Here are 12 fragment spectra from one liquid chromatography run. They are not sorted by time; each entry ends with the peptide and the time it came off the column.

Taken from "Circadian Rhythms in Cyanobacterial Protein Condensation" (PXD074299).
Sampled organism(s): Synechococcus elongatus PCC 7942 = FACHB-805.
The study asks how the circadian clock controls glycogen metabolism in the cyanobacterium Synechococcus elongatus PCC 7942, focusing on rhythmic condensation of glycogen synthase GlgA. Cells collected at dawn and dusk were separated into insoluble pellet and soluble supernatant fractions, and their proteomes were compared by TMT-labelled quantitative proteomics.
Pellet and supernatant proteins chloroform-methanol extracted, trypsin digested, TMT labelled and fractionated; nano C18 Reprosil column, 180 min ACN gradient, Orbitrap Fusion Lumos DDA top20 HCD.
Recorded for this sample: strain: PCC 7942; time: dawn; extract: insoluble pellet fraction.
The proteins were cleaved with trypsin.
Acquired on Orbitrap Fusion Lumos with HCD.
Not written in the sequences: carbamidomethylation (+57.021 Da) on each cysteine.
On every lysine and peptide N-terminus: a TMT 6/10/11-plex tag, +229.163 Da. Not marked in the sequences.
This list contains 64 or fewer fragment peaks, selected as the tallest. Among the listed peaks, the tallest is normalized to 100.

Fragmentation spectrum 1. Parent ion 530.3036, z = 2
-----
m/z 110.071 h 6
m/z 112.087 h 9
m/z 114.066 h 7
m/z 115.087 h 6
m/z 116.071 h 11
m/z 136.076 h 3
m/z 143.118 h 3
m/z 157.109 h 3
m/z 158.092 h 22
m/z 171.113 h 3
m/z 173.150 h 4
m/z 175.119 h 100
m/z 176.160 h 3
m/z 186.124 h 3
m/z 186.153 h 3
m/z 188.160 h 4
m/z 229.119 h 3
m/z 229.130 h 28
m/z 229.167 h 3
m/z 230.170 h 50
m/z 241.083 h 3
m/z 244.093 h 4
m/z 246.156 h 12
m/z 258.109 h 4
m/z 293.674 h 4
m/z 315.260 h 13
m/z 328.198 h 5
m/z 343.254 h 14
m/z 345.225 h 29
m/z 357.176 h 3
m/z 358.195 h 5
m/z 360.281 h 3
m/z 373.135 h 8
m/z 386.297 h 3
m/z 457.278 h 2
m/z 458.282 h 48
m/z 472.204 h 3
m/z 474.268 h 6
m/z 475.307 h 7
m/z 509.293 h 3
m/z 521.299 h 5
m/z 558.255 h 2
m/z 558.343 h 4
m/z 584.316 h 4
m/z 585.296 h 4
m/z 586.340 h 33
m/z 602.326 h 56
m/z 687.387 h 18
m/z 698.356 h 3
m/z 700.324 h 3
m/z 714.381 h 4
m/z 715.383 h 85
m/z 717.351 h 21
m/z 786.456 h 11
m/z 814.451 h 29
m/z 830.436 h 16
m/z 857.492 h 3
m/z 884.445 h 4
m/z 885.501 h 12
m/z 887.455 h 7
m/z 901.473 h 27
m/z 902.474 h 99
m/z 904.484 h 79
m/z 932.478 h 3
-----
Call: LDQEVAR
Chance of being right: 99%
Fragment ions:
175.119,y1
715.383,b4
602.326,y5
230.170,cleaved tag
458.282,b2
586.340,b3
814.451,b5
345.225,y3
229.130,y2-NH3
158.092,y1-NH3
717.351,y6
687.387,a4
343.254,b1
315.260,a1
246.156,y2
786.456,a5
112.087,immonium R-NH3
373.135,int. DQE
474.268,y4
328.198,y3-NH3
521.299,p-H2O++
244.093,int. DQ
584.316,y5-H2O
585.296,y5-NH3
558.343,a3
258.109,int. QE
171.113,int. VA
700.324,y6-NH3
357.176,int. QEV
698.356,b4-NH3
143.118,int. VA-CO
157.109,y1-H2O
472.204,int. DQEV
229.119,int. EV
RT (min): 57.8

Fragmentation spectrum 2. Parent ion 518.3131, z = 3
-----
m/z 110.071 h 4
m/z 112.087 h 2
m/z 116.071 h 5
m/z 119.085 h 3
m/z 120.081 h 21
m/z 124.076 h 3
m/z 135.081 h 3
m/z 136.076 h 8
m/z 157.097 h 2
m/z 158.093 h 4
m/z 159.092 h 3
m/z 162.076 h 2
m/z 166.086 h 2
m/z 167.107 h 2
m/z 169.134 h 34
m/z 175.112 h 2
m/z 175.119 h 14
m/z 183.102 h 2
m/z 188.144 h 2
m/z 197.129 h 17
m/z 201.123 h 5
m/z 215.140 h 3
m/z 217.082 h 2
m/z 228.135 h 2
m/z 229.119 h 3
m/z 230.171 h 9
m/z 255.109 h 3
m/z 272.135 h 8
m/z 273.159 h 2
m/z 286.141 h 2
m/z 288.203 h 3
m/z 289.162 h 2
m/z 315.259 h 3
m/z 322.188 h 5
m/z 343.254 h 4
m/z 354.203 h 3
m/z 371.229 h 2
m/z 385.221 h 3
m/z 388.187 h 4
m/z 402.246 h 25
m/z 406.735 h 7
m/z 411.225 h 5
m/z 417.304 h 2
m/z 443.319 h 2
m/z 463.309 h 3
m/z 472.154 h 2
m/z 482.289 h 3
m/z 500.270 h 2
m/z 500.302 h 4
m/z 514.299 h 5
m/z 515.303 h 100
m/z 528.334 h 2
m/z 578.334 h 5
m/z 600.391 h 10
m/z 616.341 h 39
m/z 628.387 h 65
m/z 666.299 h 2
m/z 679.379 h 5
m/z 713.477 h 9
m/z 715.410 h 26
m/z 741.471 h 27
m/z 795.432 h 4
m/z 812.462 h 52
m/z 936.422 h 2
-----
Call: IGDLLPVVDLNR
Chance of being right: 99%
Fragment ions:
515.303,b3
628.387,b4
812.462,y7
616.341,y5
169.134,int. PV-CO
741.471,b5
715.410,y6
402.246,y3
197.129,int. PV
175.119,y1
600.391,a4
230.171,cleaved tag
713.477,a5
272.135,y2-NH3
406.735,y7++
411.225,int. PVVD
201.123,int. DL-CO
343.254,b1
158.093,y1-NH3
795.432,y7-NH3
229.119,int. DL
315.259,a1
385.221,y3-NH3
289.162,y2
228.135,int. LN
112.087,immonium R-NH3
286.141,int. GDL
RT (min): 90.2

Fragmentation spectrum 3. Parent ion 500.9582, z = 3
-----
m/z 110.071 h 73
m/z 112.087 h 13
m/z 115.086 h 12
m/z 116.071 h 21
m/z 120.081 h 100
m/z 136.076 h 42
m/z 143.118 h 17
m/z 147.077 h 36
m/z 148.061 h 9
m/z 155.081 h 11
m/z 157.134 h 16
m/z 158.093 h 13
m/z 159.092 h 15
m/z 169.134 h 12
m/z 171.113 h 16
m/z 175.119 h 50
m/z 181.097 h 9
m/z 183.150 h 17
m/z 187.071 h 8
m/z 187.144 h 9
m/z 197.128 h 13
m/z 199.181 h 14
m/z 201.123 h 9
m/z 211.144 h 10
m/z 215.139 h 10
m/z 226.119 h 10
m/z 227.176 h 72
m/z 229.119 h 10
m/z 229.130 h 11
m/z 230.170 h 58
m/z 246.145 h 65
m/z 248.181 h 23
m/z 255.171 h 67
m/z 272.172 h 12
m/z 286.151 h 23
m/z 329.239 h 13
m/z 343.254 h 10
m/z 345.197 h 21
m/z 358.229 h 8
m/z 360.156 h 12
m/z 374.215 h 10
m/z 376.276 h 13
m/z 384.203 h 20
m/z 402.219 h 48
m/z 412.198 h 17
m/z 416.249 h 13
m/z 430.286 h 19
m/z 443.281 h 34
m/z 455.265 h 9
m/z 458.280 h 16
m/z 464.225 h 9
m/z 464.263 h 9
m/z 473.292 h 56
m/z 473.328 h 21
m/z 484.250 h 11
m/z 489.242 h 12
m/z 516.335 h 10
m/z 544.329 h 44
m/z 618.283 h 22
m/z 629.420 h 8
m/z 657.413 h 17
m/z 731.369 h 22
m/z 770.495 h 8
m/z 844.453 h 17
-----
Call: VNTILIEDAQR
Chance of being right: 99%
Fragment ions:
230.170,cleaved tag
175.119,y1
544.329,b3
443.281,b2
286.151,y2-NH3
618.283,y5
731.369,y6
657.413,b4
844.453,y7
112.087,immonium R-NH3
158.093,y1-NH3
329.239,b1
489.242,y4
374.215,y3
516.335,a3
629.420,a4
770.495,b5
RT (min): 71.7

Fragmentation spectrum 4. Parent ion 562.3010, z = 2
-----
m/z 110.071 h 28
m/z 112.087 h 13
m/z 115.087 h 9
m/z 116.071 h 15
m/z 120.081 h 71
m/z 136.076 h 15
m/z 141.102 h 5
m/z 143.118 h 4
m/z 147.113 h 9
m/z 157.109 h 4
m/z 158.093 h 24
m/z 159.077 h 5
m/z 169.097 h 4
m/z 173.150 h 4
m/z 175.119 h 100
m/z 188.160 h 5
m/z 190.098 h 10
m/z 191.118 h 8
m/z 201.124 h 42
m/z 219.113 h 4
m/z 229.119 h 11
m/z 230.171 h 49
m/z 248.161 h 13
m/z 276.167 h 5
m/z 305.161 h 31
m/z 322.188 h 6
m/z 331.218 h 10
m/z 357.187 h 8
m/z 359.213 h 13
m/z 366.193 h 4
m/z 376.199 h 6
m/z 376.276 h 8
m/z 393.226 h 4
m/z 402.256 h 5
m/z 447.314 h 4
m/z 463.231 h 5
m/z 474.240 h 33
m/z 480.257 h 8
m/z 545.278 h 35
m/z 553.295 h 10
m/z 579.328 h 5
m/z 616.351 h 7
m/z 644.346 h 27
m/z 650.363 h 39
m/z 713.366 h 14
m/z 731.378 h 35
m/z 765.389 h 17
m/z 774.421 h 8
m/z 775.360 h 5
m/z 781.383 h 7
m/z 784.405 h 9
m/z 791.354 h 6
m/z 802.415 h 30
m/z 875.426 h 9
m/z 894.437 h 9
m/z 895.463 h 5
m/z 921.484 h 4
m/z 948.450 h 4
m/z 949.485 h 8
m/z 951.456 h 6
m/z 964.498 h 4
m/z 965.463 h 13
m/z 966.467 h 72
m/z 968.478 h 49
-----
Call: EDAVSAFR
Chance of being right: 99%
Fragment ions:
175.119,y1
120.081,immonium F
230.171,cleaved tag
650.363,y6
545.278,b3
731.378,b5
474.240,b2
305.161,y2-NH3
802.415,b6
644.346,b4
158.093,y1-NH3
765.389,y7
713.366,b5-H2O
112.087,immonium R-NH3
359.213,b1
331.218,a1
553.295,p-H2O++
784.405,b6-H2O
949.485,b7
480.257,y4
774.421,a6
191.118,int. AF-CO
616.351,a4
322.188,y2
376.199,y3-NH3
579.328,y5
463.231,y4-NH3
159.077,int. SA
921.484,a7
393.226,y3
219.113,int. AF
157.109,y1-H2O
RT (min): 63.0

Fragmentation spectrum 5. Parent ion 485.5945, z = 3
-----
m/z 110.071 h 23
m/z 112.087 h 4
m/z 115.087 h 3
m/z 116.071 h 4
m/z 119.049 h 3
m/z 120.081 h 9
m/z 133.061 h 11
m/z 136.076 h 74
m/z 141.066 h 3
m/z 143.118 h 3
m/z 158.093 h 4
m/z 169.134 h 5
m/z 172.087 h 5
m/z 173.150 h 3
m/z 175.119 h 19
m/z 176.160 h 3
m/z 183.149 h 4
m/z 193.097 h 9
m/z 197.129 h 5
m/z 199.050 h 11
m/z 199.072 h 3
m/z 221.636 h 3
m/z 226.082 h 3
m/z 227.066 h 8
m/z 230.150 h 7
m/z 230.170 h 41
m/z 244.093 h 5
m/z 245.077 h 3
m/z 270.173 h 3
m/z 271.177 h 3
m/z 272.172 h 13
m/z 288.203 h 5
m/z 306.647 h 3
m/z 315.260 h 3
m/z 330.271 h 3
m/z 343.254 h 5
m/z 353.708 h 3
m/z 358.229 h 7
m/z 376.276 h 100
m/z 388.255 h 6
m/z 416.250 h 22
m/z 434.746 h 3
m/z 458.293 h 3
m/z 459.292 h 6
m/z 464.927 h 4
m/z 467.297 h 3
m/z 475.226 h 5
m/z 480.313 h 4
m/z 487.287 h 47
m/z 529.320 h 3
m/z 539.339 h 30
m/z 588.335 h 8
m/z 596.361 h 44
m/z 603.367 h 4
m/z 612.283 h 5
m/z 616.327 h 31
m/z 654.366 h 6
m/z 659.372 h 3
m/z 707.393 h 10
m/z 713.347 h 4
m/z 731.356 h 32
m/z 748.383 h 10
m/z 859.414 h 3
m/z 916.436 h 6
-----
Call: WAEDQGYK
Chance of being right: 99%
Fragment ions:
376.276,y1
136.076,immonium Y
487.287,b2
596.361,y3
230.170,cleaved tag
731.356,b4
616.327,b3
539.339,y2
416.250,b1
707.393,y4-NH3
588.335,a3
227.066,int. ED-H2O
459.292,a2
916.436,b6
388.255,a1
244.093,int. DQ
713.347,b4-H2O
859.414,b5
270.173,y2++
245.077,int. ED
RT (min): 65.4

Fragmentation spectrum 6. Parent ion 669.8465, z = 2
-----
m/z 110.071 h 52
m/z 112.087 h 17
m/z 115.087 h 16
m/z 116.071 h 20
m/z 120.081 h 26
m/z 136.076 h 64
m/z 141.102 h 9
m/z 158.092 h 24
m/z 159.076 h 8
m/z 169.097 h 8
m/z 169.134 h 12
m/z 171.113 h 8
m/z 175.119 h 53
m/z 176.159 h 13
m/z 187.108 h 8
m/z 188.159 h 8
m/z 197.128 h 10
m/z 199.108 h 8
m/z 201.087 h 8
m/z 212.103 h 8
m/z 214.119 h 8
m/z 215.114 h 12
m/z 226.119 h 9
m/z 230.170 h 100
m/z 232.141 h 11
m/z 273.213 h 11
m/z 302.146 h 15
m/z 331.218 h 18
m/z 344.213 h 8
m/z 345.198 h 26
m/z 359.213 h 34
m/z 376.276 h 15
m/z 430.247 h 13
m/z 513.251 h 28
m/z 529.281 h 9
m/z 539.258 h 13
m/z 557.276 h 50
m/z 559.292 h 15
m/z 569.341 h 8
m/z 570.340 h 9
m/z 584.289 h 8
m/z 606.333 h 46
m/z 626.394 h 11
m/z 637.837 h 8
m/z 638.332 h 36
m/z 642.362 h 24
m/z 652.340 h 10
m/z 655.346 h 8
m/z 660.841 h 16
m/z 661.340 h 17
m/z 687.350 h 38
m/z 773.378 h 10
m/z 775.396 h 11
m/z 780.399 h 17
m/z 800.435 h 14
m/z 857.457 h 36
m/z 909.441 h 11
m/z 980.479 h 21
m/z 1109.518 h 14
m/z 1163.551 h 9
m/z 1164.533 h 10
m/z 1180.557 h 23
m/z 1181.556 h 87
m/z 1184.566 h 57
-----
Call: EAEQLGYSGR
Chance of being right: 99%
Fragment ions:
230.170,cleaved tag
136.076,immonium Y
175.119,y1
687.350,b4
857.457,b6
359.213,b1
158.092,y1-NH3
980.479,y9
331.218,a1
661.340,p-H2O++ iso1
780.399,y7
112.087,immonium R-NH3
660.841,p-H2O++
559.292,b3
302.146,y3-NH3
800.435,b5
539.258,y5
430.247,b2
215.114,y2-NH3
909.441,y8
232.141,y2
652.340,y6
RT (min): 58.7

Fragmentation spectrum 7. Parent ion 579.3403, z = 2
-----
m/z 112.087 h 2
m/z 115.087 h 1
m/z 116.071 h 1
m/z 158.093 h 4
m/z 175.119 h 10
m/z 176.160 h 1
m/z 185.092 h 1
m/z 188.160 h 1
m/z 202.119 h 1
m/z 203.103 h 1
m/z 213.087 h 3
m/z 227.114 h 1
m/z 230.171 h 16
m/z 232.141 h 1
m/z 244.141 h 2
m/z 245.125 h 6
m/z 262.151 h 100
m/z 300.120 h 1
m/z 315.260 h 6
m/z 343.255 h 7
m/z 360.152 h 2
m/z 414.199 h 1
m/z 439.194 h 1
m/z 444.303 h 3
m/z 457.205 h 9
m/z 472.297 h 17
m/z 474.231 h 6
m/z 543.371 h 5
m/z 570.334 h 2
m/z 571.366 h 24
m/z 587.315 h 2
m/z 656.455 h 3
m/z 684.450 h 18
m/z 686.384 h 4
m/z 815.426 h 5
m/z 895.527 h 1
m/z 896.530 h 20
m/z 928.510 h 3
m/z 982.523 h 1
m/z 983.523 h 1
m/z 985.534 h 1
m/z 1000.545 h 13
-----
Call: LEVIPDSR
Chance of being right: 99%
Fragment ions:
262.151,y2
571.366,b3
896.530,b6
684.450,b4
472.297,b2
230.171,cleaved tag
175.119,y1
457.205,y4-NH3
343.255,b1
474.231,y4
245.125,y2-NH3
315.260,a1
815.426,y7
543.371,a3
158.093,y1-NH3
686.384,y6
213.087,int. PD
444.303,a2
656.455,a4
587.315,y5
112.087,immonium R-NH3
570.334,p-H2O++
360.152,y3-NH3
244.141,y2-H2O
300.120,int. PDS
185.092,int. PD-CO
RT (min): 67.4

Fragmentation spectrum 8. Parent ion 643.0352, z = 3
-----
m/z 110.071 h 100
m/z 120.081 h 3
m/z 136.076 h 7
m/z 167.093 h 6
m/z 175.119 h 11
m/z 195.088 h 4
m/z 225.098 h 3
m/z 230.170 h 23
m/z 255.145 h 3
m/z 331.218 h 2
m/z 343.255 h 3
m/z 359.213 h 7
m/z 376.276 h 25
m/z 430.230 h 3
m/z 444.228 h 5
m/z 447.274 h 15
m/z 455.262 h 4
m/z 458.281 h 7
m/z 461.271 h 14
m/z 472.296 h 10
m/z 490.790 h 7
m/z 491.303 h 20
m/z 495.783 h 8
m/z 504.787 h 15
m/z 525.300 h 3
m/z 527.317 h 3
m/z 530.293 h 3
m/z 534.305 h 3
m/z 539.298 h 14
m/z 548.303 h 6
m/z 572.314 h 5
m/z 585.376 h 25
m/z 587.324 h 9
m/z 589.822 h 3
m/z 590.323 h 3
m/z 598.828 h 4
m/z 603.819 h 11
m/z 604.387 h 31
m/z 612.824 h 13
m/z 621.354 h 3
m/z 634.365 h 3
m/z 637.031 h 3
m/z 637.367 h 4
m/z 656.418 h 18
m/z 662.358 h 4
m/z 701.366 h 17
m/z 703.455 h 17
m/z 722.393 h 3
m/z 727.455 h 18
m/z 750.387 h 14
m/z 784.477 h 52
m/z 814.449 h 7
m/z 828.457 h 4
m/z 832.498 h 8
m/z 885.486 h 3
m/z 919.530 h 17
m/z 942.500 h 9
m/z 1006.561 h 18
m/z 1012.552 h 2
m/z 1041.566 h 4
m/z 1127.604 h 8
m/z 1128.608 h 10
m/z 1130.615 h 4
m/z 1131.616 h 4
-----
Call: EILAAGHSSEVLDK
Chance of being right: 99%
Fragment ions:
110.071,immonium H
784.477,b6
604.387,y3
376.276,y1
585.376,b3
230.170,cleaved tag
491.303,y2
656.418,b4
1006.561,y7
727.455,b5
703.455,y4
919.530,y6
504.787,b8++
461.271,b7++
539.298,b9-H2O++
612.824,b10++
603.819,b10-H2O++
472.296,b2
495.783,b8-H2O++
832.498,y5
359.213,b1
167.093,int. GH-CO
548.303,b9++
572.314,y8++
637.367,p-H2O+++ iso1
195.088,int. GH
662.358,b11++
225.098,int. HS
637.031,p-H2O+++
331.218,a1
RT (min): 67.0

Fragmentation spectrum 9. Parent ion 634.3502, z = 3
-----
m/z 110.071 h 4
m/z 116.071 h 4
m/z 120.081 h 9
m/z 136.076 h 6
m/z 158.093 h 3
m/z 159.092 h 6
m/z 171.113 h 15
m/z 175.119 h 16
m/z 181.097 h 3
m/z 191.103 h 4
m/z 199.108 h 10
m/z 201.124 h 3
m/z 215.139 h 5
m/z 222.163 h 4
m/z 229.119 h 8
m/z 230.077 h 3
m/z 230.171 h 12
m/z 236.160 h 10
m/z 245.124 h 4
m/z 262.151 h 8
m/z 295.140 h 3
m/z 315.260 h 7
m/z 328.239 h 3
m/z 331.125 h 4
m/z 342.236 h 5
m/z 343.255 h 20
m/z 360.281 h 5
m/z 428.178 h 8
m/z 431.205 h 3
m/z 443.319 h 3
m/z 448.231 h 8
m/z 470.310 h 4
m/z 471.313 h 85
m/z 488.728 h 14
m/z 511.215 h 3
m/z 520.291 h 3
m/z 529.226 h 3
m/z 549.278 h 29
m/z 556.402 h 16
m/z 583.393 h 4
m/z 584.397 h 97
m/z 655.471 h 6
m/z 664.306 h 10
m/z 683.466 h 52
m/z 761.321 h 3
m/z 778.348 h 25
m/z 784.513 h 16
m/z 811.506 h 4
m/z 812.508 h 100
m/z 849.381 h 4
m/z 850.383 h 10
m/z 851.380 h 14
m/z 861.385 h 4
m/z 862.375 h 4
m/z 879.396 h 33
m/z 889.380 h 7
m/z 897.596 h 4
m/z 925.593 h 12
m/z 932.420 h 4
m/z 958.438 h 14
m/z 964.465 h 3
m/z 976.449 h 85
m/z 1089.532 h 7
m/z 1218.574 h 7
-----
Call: IQIVELPTNDTWSR
Chance of being right: 99%
Fragment ions:
812.508,b5
584.397,b3
976.449,y8
471.313,b2
683.466,b4
879.396,y7
549.278,y4
778.348,y6
343.255,b1
556.402,a3
175.119,y1
784.513,a5
171.113,int. PT-CO
488.728,y8++
958.438,y8-H2O
230.171,cleaved tag
925.593,b6
664.306,y5
199.108,int. PT
229.119,int. VE
448.231,y3
428.178,int. PTND
262.151,y2
1218.574,y10
1089.532,y9
315.260,a1
159.092,immonium W
655.471,a4
245.124,y2-NH3
897.596,a6
331.125,int. TND
861.385,y7-H2O
862.375,y7-NH3
230.077,int. ND
201.124,int. VE-CO
158.093,y1-NH3
529.226,int. PTNDT
181.097,int. PT-H2O
431.205,y3-NH3
443.319,a2
761.321,y6-NH3
RT (min): 81.0

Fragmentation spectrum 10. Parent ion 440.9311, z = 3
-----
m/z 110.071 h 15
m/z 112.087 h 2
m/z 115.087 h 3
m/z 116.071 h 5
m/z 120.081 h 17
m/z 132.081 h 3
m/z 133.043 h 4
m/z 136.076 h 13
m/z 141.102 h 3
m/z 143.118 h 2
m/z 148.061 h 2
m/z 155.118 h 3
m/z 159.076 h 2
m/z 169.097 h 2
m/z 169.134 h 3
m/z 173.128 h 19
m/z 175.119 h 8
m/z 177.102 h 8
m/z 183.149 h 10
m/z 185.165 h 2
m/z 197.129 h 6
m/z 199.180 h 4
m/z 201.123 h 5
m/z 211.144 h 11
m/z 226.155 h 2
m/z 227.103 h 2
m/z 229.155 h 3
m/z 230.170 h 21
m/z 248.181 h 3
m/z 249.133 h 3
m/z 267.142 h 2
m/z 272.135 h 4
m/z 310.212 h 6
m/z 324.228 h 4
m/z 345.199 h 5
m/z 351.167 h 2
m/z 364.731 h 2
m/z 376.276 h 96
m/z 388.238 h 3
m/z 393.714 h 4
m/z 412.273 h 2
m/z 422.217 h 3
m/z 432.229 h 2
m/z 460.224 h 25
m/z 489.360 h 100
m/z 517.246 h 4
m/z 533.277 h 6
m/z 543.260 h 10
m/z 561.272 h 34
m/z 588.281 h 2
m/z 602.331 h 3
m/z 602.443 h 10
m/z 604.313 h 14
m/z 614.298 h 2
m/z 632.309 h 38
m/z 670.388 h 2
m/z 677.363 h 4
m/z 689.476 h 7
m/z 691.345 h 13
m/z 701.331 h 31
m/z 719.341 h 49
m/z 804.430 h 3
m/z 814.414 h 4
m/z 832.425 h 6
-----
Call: DDTASILK
Chance of being right: 99%
Fragment ions:
489.360,y2
376.276,y1
719.341,b5
632.309,b4
561.272,b3
701.331,b5-H2O
460.224,b2
230.170,cleaved tag
173.128,int. SI-CO
604.313,a4
691.345,a5
602.443,y3
543.260,b3-H2O
689.476,y4
533.277,a3
832.425,b6
345.199,b1
201.123,int. SI
814.414,b6-H2O
804.430,a6
614.298,b4-H2O
432.229,a2
159.076,int. AS
RT (min): 66.0

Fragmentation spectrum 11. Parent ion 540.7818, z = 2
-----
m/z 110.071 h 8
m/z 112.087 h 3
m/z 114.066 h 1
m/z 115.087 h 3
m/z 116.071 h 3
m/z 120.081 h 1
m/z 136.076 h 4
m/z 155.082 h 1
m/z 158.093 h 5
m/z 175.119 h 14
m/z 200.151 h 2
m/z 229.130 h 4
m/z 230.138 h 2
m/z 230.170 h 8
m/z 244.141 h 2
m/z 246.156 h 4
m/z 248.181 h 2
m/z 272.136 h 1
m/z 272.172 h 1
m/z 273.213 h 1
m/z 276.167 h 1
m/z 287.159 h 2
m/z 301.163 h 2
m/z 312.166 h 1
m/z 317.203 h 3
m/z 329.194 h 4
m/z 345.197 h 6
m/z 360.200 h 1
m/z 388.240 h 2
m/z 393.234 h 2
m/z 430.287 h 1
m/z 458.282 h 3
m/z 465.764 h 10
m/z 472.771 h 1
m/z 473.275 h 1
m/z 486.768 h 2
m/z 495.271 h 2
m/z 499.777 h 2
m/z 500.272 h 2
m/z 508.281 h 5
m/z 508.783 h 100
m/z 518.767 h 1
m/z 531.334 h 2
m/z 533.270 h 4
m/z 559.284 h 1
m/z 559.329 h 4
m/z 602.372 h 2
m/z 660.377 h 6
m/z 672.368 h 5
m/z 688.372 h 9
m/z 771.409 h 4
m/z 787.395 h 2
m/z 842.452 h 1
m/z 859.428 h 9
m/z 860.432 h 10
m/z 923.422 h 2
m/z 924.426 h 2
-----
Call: DLTEM(ox)AR
Chance of being right: 99%
Fragment ions:
508.783,p-CH4SO++
175.119,y1
688.372,b4
230.170,cleaved tag
345.197,b1
660.377,a4
158.093,y1-NH3
672.368,y6-CH4SO
559.329,b3
771.409,b5-CH4SO
329.194,y3-CH4SO
246.156,y2
229.130,y2-NH3
112.087,immonium R-NH3
317.203,a1
458.282,b2
531.334,a3
842.452,b6-CH4SO
430.287,a2
559.284,y5-CH4SO
RT (min): 55.0

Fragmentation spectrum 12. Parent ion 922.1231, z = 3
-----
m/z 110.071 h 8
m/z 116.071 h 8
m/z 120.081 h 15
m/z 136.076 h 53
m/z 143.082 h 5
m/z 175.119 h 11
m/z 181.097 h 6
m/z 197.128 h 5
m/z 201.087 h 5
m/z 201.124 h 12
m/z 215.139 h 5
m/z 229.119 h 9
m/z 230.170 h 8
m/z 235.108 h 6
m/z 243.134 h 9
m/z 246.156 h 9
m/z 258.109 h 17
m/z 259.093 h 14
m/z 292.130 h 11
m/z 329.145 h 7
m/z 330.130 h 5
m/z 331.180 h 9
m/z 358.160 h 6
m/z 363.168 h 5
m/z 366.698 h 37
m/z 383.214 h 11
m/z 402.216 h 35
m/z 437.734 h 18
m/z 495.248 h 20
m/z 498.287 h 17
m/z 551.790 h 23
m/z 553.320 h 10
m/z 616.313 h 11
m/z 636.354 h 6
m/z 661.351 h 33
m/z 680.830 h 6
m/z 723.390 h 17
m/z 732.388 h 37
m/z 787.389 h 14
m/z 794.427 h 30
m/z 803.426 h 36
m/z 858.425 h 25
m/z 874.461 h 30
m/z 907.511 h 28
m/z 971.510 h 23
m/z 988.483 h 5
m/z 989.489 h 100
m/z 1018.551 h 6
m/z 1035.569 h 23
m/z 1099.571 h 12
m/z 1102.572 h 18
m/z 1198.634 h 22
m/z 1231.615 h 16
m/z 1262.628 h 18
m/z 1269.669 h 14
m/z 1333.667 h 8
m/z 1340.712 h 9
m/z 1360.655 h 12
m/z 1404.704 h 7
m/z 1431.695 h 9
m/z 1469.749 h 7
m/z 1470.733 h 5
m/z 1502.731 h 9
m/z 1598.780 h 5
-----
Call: GPNYAAADIEEAAYQLASM(ox)GLHAR
Chance of being right: 98%
Fragment ions:
989.489,b8
136.076,immonium Y
732.388,b5
803.426,b6
661.351,b4
794.427,y8-CH4SO
874.461,b7
907.511,y9-CH4SO
858.425,y8
1035.569,y10-CH4SO
971.510,y9
1198.634,y11-CH4SO
1102.572,b9
1262.628,y11
498.287,b3
258.109,int. AAD
723.390,y7-CH4SO
1231.615,b10
1269.669,y12-CH4SO
787.389,y7
259.093,int. EE
1360.655,b11
1099.571,y10
201.124,int. DI-CO
292.130,int. YQ
383.214,y3
175.119,y1
553.320,y5
243.134,int. IE
1502.731,b13
246.156,y2
1431.695,b12
229.119,int. DI
1340.712,y13-CH4SO
1333.667,y12
230.170,cleaved tag
110.071,immonium H
1469.749,y14-CH4SO
329.145,int. AAAD
1404.704,y13
358.160,int. DIE
636.354,y6-CH4SO
235.108,int. YA
143.082,int. AA
363.168,int. AYQ
330.130,int. EEA
1470.733,y14-CH4SO iso1
201.087,int. EA
1598.780,y15-CH4SO
215.139,int. IE-CO
RT (min): 94.4